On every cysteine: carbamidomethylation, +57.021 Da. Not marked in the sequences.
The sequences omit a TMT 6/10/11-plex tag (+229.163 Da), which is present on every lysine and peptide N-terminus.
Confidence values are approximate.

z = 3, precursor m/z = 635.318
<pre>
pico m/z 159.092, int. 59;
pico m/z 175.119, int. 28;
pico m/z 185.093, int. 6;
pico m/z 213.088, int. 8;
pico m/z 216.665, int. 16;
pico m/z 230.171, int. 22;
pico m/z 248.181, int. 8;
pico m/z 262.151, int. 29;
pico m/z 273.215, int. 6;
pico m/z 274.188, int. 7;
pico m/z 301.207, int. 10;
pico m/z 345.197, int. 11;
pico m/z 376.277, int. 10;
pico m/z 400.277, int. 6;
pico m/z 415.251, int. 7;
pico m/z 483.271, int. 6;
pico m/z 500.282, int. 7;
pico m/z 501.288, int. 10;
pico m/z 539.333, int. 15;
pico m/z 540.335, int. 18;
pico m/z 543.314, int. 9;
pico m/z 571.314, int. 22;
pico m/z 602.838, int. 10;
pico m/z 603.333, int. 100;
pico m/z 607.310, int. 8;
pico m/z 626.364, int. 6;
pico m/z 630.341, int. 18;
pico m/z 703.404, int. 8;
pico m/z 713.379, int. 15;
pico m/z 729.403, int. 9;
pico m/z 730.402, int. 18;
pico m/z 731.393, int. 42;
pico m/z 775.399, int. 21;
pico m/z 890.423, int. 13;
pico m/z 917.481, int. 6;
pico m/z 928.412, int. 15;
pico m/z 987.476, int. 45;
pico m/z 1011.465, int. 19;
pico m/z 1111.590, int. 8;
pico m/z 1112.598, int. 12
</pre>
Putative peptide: GQSQTWPDTSSPEVR
Confidence: 0.99
Modifications: only the fixed ones
Molecular formula: C78[13C]4H127N22[15N]O29
Calculated mass: 1902.9275 Da
Protein: Serine/arginine repetitive matrix 2 (Srrm2, A0A8I6A2Y2)
Location: 1030-1044
Taxon: Rattus norvegicus
Measured neutral mass: 1902.932 Da
Residues the ladder does not order: G1-Q2, S3-Q4, T9-S11, P12-E13
Peaks accounted for: imm W 159.092, y9 987.476, b5 731.393, y1 175.119, tag ion 230.171, y7 775.399, b4 630.341, b5-H2O 713.379, y8 890.423, b2 415.251, y4 500.282, y2 274.188

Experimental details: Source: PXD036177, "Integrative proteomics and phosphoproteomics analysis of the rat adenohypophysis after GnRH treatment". The biological material was derived from Rattus norvegicus. The sample: material: adenohypophysis; multiplexed conditions: negative control and GnRH (gonadorelin) treated. Digested with trypsin. Tandem mass spectra were obtained on Q Exactive HF by means of HCD fragmentation.